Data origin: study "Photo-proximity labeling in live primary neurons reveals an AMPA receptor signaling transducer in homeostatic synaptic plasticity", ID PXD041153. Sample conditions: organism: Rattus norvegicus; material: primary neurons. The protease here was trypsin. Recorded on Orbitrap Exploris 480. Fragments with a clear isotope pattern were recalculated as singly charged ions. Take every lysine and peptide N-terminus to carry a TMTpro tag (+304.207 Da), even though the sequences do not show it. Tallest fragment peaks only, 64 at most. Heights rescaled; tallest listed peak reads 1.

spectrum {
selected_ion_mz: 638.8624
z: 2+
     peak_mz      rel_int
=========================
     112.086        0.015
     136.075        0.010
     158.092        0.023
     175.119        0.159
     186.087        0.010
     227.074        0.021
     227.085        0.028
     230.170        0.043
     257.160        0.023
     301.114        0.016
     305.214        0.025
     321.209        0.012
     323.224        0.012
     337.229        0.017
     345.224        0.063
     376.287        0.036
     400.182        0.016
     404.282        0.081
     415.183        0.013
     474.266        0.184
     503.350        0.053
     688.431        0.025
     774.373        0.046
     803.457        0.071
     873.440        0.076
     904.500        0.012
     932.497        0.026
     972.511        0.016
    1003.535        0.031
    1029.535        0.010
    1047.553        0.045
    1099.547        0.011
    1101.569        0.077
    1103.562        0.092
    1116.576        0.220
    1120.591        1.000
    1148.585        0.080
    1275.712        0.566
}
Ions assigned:
175.12: y(1)+
345.22: y(3)+
474.27: y(4)+
774.37: y(7)+
873.44: y(8)+
404.28: b(1)+
503.35: b(2)+
688.43: b(4)+
803.46: b(5)+
932.50: b(6)+
1003.54: b(7)+
158.09: y(1)-NH3+
257.16: y(2)-NH3+
376.29: a(1)+
904.50: a(6)+
301.11: GQD internal
400.18: VGQD internal
415.18: DEAV internal
112.09: immonium R-NH3
305.21: cleaved tag
Possible sequences:
1. VVGQDEAVR (very high)
Modifications: only the fixed ones
Intensity explained: 30%
Bonds covered: 7 of 8
Measured neutral mass: 1275.710 Da
Order taken from the database: G3-Q4